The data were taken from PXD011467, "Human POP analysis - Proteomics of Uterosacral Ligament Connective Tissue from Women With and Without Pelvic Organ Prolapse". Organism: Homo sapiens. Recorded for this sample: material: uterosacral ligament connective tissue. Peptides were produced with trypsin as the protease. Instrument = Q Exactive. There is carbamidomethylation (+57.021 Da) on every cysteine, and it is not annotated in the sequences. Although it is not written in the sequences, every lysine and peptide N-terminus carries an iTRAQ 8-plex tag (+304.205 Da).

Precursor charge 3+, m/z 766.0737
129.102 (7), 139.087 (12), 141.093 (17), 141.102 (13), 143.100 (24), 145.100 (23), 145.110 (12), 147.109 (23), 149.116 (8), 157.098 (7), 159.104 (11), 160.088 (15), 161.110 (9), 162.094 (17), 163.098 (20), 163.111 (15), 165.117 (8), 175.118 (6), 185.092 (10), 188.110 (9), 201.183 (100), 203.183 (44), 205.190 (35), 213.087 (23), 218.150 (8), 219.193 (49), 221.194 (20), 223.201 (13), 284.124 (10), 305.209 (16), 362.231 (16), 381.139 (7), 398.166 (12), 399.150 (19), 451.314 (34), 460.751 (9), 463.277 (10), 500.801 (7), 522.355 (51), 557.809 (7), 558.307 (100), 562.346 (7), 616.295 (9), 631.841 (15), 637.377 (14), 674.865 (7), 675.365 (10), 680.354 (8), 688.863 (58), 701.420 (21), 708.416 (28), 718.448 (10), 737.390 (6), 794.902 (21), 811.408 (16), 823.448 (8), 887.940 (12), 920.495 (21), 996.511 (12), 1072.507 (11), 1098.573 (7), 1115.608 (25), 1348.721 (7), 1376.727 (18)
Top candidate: GTVRPANDFNPDADAK (prob. 0.99)
Elemental formula: C85[13C]14H158N28[15N]2O32
Intensity explained: 50%
Bond coverage: 13 of 15
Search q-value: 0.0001
Protein match: Annexin A6 (ANXA6, P08133)
Taxon: Homo sapiens
Observed mass: 2295.199 Da
Residues whose order the peaks leave open: P5-N7
Ion assignments: 451.31 = y1 +K, 522.36 = y2 +A, 637.38 = y3 +D, 708.42 = y4 +A, 823.45 = y5 +D, 920.50 = y6 +P, 460.75 = y6²⁺, 362.23 = b1 +G, 463.28 = b2 +T, 562.35 = b3 +V, 718.45 = b4 +R, 500.80 = b7²⁺ +PAN, 1115.61 = b8 +D, 558.31 = b8²⁺, 631.84 = b9²⁺ +F, 1376.73 = b10 +N, 688.86 = b10²⁺, 737.39 = b11²⁺ +P, 794.90 = b12²⁺ +D, 887.94 = b14²⁺ +AD, 701.42 = b4-NH3, 1098.57 = b8-NH3, 680.35 = b10-NH3²⁺, 1348.72 = a10, 185.09 = internal PD-CO, 213.09 = internal PD, 284.12 = internal PDA, 398.17 = internal PAND, 399.15 = internal PDAD, 305.21 = whole tag